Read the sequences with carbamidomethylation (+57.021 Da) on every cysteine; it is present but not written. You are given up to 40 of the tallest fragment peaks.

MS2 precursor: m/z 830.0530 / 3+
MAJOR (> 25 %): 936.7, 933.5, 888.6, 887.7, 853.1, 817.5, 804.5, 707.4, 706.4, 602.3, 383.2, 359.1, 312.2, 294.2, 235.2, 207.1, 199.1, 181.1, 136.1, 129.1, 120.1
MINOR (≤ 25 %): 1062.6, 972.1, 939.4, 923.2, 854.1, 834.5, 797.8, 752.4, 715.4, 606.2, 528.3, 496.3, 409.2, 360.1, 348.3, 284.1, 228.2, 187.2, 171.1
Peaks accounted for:
359.1: y3
496.3: y4
706.4: y6
834.5: y7
933.5: y8
1062.6: y9
804.5: y14²⁺
936.7: y16²⁺
972.1: y17²⁺
752.4: y20³⁺
235.2: b2
129.1: y1-H2O
817.5: y7-NH3
923.2: y17-H3PO4²⁺
528.3: b5-H2O
207.1: a2
887.7: y16-H3PO4²⁺ or y15²⁺
797.8: p-H3PO4³⁺
120.1: immonium F
136.1: immonium Y
360.1: y3 M+1
707.4: y6 M+1
Putative peptide: YAPTIAPS[+79.9663]PEDGFEVQPLHPDK
ID confidence: confident, 98%
Mods: phosphorylation on S8
Precursor error: +0.5 ppm
Backbone bonds with an ion: 10 of 21
Protein match: Sodium- and chloride-dependent glycine transporter 1 (SLC6A9, P48067)
Species: Homo sapiens
Neutral mass: 2487.137 Da
Residues whose order the peaks leave open: Y1-A2, P3-I5, P7-S8, P9-F13, P17-L18, P20-K22

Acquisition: The analysed material came from Homo sapiens. Conditions of this sample: material: fresh frozen brain tissue; clinical group: normal brain. What were the spectra measured on? Orbitrap Fusion Lumos. Fragment tolerance: 0.5 m/z.